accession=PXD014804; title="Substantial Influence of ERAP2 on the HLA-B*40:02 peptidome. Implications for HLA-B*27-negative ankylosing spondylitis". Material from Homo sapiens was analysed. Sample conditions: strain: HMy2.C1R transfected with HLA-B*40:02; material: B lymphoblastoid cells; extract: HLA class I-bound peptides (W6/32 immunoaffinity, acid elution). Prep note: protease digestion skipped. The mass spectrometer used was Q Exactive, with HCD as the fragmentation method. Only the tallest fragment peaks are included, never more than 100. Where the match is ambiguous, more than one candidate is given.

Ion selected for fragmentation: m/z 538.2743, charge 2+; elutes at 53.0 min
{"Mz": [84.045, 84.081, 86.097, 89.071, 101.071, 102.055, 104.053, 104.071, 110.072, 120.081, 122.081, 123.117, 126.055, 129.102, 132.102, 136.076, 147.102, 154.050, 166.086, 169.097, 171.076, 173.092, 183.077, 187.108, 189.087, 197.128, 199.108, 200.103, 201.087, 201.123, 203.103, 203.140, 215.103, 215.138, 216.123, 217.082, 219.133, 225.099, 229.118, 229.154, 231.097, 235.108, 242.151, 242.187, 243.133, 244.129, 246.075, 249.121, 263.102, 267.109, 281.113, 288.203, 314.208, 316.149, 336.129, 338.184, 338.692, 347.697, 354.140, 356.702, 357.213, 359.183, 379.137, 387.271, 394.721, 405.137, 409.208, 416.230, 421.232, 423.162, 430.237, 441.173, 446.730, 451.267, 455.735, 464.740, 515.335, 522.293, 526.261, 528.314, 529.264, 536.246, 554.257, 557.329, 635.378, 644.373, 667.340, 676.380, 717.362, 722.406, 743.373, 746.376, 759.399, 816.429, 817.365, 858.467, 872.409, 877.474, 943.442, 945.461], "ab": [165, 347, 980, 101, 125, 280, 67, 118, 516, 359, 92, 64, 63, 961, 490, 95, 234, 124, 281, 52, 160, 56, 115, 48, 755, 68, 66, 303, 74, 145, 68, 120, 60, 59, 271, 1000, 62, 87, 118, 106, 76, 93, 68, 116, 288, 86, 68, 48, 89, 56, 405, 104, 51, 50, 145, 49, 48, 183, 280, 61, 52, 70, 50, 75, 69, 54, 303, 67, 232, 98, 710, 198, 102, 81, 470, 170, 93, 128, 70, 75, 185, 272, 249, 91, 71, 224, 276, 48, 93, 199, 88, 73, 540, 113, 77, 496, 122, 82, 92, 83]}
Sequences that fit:
- SEHSIIKDF	99%
Modified residues: none
Molecular formula: C48H74N12O16
Calculated mass: 1074.5346 Da
Matched intensity: 54%
Source protein: DNA replication licensing factor MCM5 (MCM5, P33992)
Position in protein: 690-698
Protein's organism: Homo sapiens
Observed mass: 1074.534 Da
Assigned peaks: immonium E-18 at 84.045, immonium K-17 at 84.081, immonium L/I at 86.097, immonium E at 102.055, immonium H at 110.072, immonium F at 120.081, y1 at 166.086, a2 at 189.087, int. SI at 201.123, b2 at 217.082, int. HS at 225.099, int. IK at 242.187, int. KD at 244.129, y2-18 at 263.102, int. EH at 267.109, y2 at 281.113, int. SII at 314.208, b3-18 at 336.129, int. HSI at 338.184, b3 at 354.140, int. IKD at 357.213, y3 at 409.208, y7-18^2 at 421.232, b4-18 at 423.162, y7^2 at 430.237, b4 at 441.173, b8-18^2 at 446.730, int. HSII at 451.267, b8^2 at 455.735, y4 at 522.293, a5 at 526.261, precursor-18^2 at 529.264, b5-18 at 536.246, b5 at 554.257, y5 at 635.378, b6 at 667.340, y6 at 722.406